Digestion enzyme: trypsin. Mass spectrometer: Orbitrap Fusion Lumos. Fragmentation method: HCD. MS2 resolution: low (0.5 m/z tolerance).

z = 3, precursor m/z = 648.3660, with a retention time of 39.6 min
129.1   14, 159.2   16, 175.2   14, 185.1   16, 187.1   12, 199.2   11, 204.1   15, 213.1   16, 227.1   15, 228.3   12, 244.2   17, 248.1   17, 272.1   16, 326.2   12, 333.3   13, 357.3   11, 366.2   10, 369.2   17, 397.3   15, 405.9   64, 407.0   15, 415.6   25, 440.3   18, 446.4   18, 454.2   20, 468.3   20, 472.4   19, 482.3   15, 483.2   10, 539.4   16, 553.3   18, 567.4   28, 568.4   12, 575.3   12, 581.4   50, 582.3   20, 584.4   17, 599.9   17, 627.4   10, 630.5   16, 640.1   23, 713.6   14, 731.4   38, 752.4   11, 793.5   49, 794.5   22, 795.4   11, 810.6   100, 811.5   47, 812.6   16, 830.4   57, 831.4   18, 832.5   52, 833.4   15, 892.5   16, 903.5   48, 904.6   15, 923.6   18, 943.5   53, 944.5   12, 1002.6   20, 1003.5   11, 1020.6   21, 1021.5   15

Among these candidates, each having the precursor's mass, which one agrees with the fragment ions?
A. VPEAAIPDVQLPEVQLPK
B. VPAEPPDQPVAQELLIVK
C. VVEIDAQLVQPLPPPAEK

VPEAAIPDVQLPEVQLPK, choice A. b and y ions matched to peaks: 14 for A, 3 for B and 3 for C.

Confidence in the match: confident
Fragment annotation: y2 (244.2); y3 (357.3); y5 (584.4); y6 (713.6); y7 (810.6); y7(2+) (405.9); y8 (923.6); b3 (326.2); b4 (397.3); b5 (468.3); b6 (581.4); b8 (793.5); b9 (892.5); b10 (1020.6); y1-H2O (129.1); b10-H2O (1002.6); a5 (440.3); b6 isotope (582.3); b8 isotope (794.5); y7 isotope (811.5); b10-H2O isotope (1003.5); b10 isotope (1021.5)